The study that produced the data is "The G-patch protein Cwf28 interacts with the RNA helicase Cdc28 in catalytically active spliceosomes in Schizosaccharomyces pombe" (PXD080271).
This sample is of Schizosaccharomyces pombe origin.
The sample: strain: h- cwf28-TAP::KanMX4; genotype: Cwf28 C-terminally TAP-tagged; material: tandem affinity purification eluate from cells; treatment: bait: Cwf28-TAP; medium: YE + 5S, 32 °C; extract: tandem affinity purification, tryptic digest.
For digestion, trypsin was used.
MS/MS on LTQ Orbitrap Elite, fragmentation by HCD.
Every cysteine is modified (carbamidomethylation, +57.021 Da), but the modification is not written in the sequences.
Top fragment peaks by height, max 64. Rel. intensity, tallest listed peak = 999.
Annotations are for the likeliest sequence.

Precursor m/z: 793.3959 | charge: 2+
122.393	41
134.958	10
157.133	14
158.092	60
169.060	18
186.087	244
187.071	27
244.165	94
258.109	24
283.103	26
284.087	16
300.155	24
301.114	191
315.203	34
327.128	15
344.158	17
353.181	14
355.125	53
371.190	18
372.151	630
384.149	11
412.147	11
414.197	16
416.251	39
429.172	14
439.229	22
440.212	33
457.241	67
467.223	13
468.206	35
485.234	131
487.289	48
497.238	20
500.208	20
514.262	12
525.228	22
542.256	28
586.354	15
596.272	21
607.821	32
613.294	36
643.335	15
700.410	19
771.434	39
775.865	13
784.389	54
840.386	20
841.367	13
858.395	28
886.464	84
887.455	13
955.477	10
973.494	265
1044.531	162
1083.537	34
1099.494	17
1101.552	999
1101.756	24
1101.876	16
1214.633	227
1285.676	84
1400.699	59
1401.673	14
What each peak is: 244.165 y2 +PK | 315.203 y3 +A | 416.251 y4 +T | 487.289 y5 +A | 586.354 y6 +V | 771.434 y8 +AN | 886.464 y9 +D | 973.494 y10 +S | 1044.531 y11 +A | 1101.552 y12 +G | 1214.633 y13 +I | 607.821 y13^2 | 1285.676 y14 +A | 643.335 y14^2 | 1400.699 y15 +D | 186.087 b2 +NA | 301.114 b3 +D | 372.151 b4 +A | 485.234 b5 +I | 542.256 b6 +G | 613.294 b7 +A | 1099.494 b12 | 955.477 y10-H2O | 1083.537 y12-H2O | 169.060 b2-NH3 | 283.103 b3-H2O | 284.087 b3-NH3 | 355.125 b4-NH3 | 467.223 b5-H2O | 468.206 b5-NH3 | 525.228 b6-NH3 | 596.272 b7-NH3 | 158.092 a2 | 344.158 a4 | 457.241 a5 | 514.262 a6 | 784.389 precursor-H2O^2 | 187.071 internal AD | 258.109 internal ADA | 300.155 internal DAI | 371.190 internal ADAI
Peptide: NADAIGASDANVATAPK
Posterior probability: 99%
Competing matches: none
Mods: none | Calculated mass: 1584.7744 Da | Error: +1.8 ppm | Cleavages seen: 13 of 16 | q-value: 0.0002 | Measured neutral mass: 1584.777 Da | Residues the ladder does not order: N1-A2, A10-N11, P16-K17